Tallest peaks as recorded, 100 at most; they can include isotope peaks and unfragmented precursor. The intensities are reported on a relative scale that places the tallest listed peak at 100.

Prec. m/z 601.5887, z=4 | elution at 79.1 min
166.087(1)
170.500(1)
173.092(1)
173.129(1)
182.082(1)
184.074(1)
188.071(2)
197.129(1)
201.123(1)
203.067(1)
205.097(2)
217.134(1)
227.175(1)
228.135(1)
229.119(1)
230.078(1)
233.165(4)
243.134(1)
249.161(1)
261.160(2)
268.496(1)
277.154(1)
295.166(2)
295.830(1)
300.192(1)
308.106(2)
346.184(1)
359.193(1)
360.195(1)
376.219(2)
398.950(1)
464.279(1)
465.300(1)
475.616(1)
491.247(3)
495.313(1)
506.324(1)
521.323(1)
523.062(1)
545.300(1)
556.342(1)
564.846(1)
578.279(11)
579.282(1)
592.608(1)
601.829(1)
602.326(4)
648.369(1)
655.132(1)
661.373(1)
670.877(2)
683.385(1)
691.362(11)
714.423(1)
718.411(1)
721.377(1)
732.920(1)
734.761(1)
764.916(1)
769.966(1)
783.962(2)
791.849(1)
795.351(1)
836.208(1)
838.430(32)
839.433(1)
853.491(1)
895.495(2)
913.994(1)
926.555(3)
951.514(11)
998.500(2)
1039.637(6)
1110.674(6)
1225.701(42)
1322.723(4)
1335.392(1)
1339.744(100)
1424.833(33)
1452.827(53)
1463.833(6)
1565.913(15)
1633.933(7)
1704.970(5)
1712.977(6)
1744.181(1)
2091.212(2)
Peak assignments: {"1339.744": "b12", "1452.827": "b13", "1225.701": "b11", "1424.833": "a13", "838.430": "y7", "1565.913": "b14", "578.279": "y5", "951.514": "y8", "691.362": "y6", "1110.674": "b10", "1039.637": "b9", "1712.977": "b15", "1322.723": "b12-NH3", "233.165": "IF-CO internal", "926.555": "b8", "491.247": "y4", "261.160": "IF internal", "376.219": "y3", "718.411": "b13-NH3 2+", "359.193": "y3-NH3", "227.175": "II internal", "203.067": "SD internal", "661.373": "b12-H2O 2+", "201.123": "LS internal", "228.135": "NI internal", "173.129": "LS-CO internal", "346.184": "y6 2+", "230.078": "DN internal", "839.433": "y7 iso1", "173.092": "AT internal", "360.195": "y3-NH3 iso1", "579.282": "y5 iso1"}
Likeliest peptide: VRRQATTIIADNIIFLSDQTK (99%)
Modifications: none | Elemental formula: C105H179N31O33 | Calculated monoisotopic mass: 2402.3282 Da | Precursor error: -1.0 ppm | Intensity explained: 83% | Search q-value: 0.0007 | Protein match: Single-stranded DNA-binding protein, mitochondrial (SSBP1, Q04837) | Location: 125-145 | Species: Homo sapiens

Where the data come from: Sample from Homo sapiens. The sample: strain: Fibro-iPSC; material: cells; treatment: untreated; extract: MHC class I immunoprecipitation (W6/32). Enzyme field: none; sample not digested. These spectra were measured on Q Exactive HF.